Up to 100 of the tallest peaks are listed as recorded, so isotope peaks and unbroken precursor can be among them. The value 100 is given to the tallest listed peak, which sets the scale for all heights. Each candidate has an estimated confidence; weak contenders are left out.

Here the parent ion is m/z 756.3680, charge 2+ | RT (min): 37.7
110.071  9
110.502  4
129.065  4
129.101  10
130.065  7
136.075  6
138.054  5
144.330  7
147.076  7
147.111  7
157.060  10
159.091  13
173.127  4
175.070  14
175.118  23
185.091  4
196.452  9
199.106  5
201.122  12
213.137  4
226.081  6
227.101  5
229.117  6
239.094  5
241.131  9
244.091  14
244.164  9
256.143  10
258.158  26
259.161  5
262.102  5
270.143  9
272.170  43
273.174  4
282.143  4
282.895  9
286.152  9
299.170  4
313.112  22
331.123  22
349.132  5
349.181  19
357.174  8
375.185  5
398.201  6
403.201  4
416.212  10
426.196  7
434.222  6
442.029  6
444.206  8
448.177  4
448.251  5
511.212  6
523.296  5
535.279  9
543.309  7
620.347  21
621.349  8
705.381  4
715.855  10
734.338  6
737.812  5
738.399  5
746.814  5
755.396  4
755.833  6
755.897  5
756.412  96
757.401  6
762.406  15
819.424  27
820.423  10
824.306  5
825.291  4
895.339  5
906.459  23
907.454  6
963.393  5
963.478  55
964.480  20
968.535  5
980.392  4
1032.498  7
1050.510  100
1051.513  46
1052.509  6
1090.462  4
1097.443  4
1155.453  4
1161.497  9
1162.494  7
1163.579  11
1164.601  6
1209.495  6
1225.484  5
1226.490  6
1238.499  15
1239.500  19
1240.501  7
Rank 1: SSSSLSGSGGGLSVSSR
Chance of being right: 0.99
Modified residues: none | Chemical formula: C58H102N20O27 | Calculated mass: 1510.7223 Da | Share of listed intensity explained: 42% | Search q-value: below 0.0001 | Organism: Sparus aurata | Precursor neutral mass: 1510.721 Da | Order not shown by the fragments: G11-L12
Peak annotations:
147.08: a2
157.06: b2-H2O
173.13: int SL-CO
175.07: b2
175.12: y1
201.12: int SL
244.09: b3-H2O
262.10: b3
331.12: b4-H2O
349.13: b4
349.18: y3
375.19: int SSSL
444.21: b5-H2O
448.25: y4
535.28: y5
705.38: y7
762.41: y8
819.42: y9
820.42: y9 iso1
906.46: y10
963.48: y11
964.48: y11 iso1
1032.50: y12-H2O
1050.51: y12
1051.51: y12 iso1
1052.51: y12 iso2

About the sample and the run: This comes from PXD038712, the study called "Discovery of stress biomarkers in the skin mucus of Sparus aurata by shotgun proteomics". Sample species: Sparus aurata. Conditions of this sample: material: skin mucus; treatment: hypoxia. Digestion enzyme: trypsin. Tandem mass spectra were obtained on Q Exactive.